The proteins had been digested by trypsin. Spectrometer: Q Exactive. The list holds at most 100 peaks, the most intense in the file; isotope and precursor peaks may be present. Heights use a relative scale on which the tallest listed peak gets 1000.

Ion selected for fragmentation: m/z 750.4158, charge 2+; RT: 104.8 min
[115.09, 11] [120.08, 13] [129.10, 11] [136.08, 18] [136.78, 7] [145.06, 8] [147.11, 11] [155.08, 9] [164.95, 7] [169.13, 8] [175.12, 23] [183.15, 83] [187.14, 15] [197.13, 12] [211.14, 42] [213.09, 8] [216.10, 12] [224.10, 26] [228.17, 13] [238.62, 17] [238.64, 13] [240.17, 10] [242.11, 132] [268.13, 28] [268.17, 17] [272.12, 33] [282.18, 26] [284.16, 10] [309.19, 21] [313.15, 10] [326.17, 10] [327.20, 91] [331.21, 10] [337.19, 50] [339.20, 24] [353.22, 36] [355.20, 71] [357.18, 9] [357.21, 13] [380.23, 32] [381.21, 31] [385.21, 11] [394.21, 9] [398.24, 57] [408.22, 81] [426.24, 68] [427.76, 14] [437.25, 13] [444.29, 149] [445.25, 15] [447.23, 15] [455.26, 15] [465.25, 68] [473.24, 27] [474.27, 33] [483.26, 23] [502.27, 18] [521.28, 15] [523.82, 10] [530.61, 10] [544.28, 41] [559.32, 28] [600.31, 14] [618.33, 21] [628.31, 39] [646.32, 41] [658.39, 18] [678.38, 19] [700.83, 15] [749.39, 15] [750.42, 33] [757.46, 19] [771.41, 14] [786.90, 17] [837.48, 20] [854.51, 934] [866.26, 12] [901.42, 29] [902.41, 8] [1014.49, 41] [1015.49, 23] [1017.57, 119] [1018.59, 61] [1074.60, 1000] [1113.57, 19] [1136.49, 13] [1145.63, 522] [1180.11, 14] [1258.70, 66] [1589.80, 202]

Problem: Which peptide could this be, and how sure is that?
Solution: SGPLAGYPVVDLGVR, 0.99

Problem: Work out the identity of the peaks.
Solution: 136.08: immonium Y, 145.06: b2, 155.08: GP internal, 169.13: PV-CO internal, 175.12: y1, 183.15: PL-CO internal, 197.13: PV internal, 211.14: PL internal, 224.10: b3-H2O, 242.11: b3, 268.17: GPL internal, 282.18: PLA internal, 327.20: a4, 331.21: y3, 337.19: b4-H2O, 339.20: GPLA internal, 355.20: b4, 385.21: VDLG internal, 398.24: a5, 408.22: b5-H2O, 426.24: b5, 427.76: y8++, 444.29: y4, 455.26: a6, 465.25: b6-H2O, 483.26: b6, 502.27: PLAGY internal, 559.32: y5, 618.33: a7, 628.31: b7-H2O, 646.32: b7, 658.39: y6, 678.38: y13++, 750.42: prec++, 757.46: y7, 837.48: y8-NH3, 854.51: y8, 1017.57: y9, 1074.60: y10, 1145.63: y11, 1258.70: y12

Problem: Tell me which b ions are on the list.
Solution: b2, b3, b4, b5, b6 and b7.

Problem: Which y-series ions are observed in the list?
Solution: y1, y3, y4, y5, y6, y7, y8, y9, y10, y11, y12 and y13.

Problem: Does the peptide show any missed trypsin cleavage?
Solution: No missed sites.

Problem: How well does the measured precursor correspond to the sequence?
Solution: Since the calculated m/z is 750.4145, the error works out to +1.8 ppm.